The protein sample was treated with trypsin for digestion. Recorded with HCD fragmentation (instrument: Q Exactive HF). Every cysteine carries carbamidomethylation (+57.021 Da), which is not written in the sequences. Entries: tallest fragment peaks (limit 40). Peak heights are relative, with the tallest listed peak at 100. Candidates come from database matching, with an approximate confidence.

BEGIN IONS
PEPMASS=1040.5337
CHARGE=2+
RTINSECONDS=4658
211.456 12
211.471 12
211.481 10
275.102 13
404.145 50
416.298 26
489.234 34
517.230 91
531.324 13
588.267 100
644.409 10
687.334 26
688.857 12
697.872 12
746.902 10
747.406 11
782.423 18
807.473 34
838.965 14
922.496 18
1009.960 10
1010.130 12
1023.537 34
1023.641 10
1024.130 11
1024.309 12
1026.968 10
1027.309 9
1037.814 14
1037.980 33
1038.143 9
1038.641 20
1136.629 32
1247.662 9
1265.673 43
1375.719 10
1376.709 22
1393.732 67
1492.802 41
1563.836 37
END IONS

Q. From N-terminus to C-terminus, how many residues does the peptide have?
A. Residue count: 17.

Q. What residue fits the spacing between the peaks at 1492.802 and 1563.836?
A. The two peaks differ by 71.034; this matches alanine (A), residue mass 71.037.

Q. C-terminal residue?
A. Lysine (K).

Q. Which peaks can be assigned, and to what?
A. b2 at 275.10 | b3 at 404.15 | y3 at 416.30 | a4 at 489.23 | b4 at 517.23 | y4 at 531.32 | b5 at 588.27 | y5 at 644.41 | b6 at 687.33 | y11-NH3^2+ at 688.86 | y12^2+ at 746.90 | y12^2+ isotope at 747.41 | y13^2+ at 782.42 | y6 at 807.47 | y14^2+ at 838.97 | y7 at 922.50 | y8 at 1023.54 | y9 at 1136.63 | y10-H2O at 1247.66 | y10 at 1265.67 | y11-H2O at 1375.72 | y11-NH3 at 1376.71 | y11 at 1393.73 | y12 at 1492.80 | y13 at 1563.84

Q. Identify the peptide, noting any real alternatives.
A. (-17.03)-QYEIAVQELTDYLDRLK
ID confidence: 99%

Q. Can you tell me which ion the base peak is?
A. For m/z 588.267, the assignment is b5: the first 5 residues (QYEIA), charge 1+.

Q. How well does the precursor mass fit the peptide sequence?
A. m/z calculated: 1040.5335. Resulting error: +0.2 ppm.

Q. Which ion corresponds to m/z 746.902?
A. m/z 746.902 corresponds to y12^2+, i.e. the last 12 residues (VQELTDYLDRLK), charge 2+.